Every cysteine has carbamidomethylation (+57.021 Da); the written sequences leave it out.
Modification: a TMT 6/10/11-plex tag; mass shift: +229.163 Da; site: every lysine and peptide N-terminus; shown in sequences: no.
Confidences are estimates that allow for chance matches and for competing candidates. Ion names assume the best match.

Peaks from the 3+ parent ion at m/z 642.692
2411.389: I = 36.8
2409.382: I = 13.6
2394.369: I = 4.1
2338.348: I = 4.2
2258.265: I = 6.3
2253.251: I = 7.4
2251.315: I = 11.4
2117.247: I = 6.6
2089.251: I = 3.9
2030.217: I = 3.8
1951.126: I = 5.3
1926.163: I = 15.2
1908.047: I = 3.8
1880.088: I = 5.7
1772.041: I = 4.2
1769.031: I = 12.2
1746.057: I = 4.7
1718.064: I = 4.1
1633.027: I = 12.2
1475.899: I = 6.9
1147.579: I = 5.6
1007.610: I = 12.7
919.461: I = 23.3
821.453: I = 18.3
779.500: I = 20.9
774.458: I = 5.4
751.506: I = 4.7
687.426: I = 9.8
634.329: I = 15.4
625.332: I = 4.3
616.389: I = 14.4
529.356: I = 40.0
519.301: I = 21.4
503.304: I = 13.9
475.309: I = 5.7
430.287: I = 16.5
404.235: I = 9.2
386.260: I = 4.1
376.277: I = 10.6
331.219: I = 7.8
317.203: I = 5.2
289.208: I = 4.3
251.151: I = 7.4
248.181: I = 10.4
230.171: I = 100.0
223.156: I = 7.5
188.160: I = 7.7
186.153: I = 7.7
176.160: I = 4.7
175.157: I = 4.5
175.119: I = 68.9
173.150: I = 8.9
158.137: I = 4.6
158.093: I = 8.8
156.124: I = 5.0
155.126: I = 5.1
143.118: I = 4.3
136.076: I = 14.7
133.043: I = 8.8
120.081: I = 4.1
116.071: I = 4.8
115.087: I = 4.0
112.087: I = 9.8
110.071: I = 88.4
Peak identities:
m/z 175.12: y1
m/z 519.30: y4
m/z 634.33: y5
m/z 919.46: y8
m/z 1147.58: y10
m/z 331.22: b1
m/z 430.29: b2
m/z 529.36: b3
m/z 779.50: b5
m/z 1007.61: b7
m/z 158.09: y1-NH3
m/z 251.15: y4-H2O^2+
m/z 751.51: a5
m/z 110.07: H immonium
m/z 112.09: R-NH3 immonium
m/z 230.17: intact tag
Match: TVVLHIDGLDDTSRR 99%
Formula: C79[13C]4H141N24[15N]O27
Monoisotopic mass: 1925.0533 Da
Explained intensity: 54%
Source protein: Armadillo repeat-containing protein 1 (ARMC1, Q9NVT9)
Position in protein: 144-158
Taxon: Homo sapiens
Precursor neutral mass: 1925.054 Da
Order not shown by the fragments: L4-H5, I6-D7, G8-D10, T12-R14

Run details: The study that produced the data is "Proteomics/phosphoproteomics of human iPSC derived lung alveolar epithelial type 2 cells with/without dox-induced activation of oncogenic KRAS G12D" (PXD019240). Biological source: Homo sapiens. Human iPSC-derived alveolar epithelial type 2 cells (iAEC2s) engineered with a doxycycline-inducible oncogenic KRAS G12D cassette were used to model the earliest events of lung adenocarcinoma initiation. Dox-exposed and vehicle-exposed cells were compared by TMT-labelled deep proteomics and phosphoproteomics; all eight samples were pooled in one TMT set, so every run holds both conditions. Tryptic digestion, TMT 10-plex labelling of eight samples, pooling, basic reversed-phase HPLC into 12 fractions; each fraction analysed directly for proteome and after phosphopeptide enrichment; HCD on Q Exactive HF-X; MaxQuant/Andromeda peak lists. Conditions of this sample: strain: iPSC line with NKX2-1 GFP and SFTPC tdTomato reporters; material: iPSC-derived alveolar epithelial type 2 cells; genotype: doxycycline-inducible KRAS G12D in AAVS1; extract: whole proteome; tmt mix: doxycycline vs vehicle. The peptides come from proteins digested with trypsin. The peptides were measured on Q Exactive HF-X. These are deconvoluted peaks, so an ion of higher charge, the precursor included, can appear at its 1+ m/z.